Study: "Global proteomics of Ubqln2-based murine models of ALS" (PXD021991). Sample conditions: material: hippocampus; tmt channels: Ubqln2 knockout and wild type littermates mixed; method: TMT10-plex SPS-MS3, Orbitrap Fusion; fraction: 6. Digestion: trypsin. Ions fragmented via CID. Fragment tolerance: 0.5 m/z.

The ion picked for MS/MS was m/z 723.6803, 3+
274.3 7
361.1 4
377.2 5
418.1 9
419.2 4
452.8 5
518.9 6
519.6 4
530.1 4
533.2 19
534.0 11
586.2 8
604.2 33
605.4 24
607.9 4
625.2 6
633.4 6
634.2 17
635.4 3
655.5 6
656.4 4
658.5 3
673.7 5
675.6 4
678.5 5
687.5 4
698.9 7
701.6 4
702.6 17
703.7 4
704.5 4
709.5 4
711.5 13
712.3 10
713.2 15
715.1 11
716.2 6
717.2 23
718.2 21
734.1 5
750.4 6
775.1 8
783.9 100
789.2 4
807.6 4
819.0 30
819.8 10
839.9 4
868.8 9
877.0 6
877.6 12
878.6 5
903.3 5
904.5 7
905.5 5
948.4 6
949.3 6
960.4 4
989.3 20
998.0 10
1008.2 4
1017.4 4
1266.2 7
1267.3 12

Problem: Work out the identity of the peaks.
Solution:
ion	m/z
b12²⁺	783.9
y6	604.2
b13²⁺	819.0
y7	717.2
b17-H2O²⁺ or b17-NH3²⁺	989.3
y5	533.2
b4	634.2
b17²⁺	998.0
y4	418.1
y6-H2O	586.2
b16²⁺	948.4
b1	377.2
y8	903.3
y10	1017.4
y9	960.4
y3	361.1
y4 M+1	419.2
b4 M+1	635.4

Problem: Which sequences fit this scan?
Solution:
1. (+229.16)-FSGLDQC(+57.02)DGGWLADGSVR 99%

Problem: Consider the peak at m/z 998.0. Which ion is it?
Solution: The peak at m/z 998.0 is the ion b17²⁺, which here means the first 17 residues (FSGLDQCDGGWLADGSV), charge 2+.